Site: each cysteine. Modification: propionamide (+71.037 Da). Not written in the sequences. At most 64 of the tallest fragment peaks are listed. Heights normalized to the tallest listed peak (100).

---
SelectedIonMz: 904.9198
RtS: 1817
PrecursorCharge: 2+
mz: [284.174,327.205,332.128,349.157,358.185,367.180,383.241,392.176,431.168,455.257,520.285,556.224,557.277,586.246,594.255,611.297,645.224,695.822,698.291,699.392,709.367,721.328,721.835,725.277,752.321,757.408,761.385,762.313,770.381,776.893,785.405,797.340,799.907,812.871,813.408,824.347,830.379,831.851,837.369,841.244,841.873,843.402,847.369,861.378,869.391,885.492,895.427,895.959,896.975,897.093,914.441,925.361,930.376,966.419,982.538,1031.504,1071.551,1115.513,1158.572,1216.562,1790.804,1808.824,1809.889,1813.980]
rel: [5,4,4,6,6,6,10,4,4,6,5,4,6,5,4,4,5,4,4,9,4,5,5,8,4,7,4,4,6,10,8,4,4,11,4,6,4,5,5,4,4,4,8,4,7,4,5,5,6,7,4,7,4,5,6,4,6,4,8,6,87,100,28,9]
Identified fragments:
ion	m/z
y(2)	284.174
y(3)	383.241
y(6)	757.408
y(9)	1158.572
b(3)	349.157
b(13)^2	831.851
y(7)-17	914.441
y(11)-18^2	721.835
b(3)-17	332.128
parent	1808.824
ID: QGYQCQVCTCVVHK, 90%
Monoisotopic mass: 1807.8168 Da
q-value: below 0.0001
Observed mass: 1807.825 Da
Order not fixed by the main ion series: Q1-Y3, Q4-C5, Q6-C8, T9-V11

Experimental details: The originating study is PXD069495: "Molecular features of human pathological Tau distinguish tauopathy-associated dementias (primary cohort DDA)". The origin of the sample is Homo sapiens. Conditions of this sample: material: cerebral cortex; clinical group: chronic traumatic encephalopathy; extract: sarkosyl-insoluble fraction. Peptides were generated by digestion with trypsin. Spectra from timsTOF Pro.